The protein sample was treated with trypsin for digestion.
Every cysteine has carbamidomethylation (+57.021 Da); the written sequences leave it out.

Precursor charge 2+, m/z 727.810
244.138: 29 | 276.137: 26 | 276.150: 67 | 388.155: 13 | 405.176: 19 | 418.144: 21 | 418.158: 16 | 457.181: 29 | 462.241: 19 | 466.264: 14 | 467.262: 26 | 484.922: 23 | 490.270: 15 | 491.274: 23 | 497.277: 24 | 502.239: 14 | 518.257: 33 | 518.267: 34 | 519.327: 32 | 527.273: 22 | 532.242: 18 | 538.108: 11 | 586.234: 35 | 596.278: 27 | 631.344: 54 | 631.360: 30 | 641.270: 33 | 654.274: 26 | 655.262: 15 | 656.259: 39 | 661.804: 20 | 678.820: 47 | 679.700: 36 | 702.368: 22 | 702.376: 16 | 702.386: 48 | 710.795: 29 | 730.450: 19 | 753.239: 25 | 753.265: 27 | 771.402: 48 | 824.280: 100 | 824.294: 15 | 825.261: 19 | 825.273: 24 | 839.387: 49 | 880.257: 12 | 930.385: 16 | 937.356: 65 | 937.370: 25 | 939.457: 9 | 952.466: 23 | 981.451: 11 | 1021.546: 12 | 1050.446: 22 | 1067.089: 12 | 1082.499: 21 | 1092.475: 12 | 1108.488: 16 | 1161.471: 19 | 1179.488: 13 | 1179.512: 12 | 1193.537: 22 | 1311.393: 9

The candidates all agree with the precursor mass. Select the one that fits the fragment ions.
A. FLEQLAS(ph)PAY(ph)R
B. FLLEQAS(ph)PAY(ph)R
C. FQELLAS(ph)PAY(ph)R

C, peptide FQELLAS(ph)PAY(ph)R. Matched fragment ions of the b and y series: 9 for A, 7 for B and 13 for C.

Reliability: 99%
Matched peaks:
- 276.137: b(2)
- 388.155: b(3)-17
- 405.176: b(3)
- 418.144: y(2)
- 518.257: b(4)
- 586.234: y(4)
- 631.344: b(5)
- 654.274: y(10)^2
- 655.262: y(5)-98
- 678.820: precursor-98^2
- 702.386: b(6)
- 753.239: y(5)
- 771.402: b(7)-98
- 824.280: y(6)
- 839.387: y(7)-98
- 937.356: y(7)
- 952.466: y(8)-98
- 1050.446: y(8)
- 1161.471: y(9)-18
- 1179.488: y(9)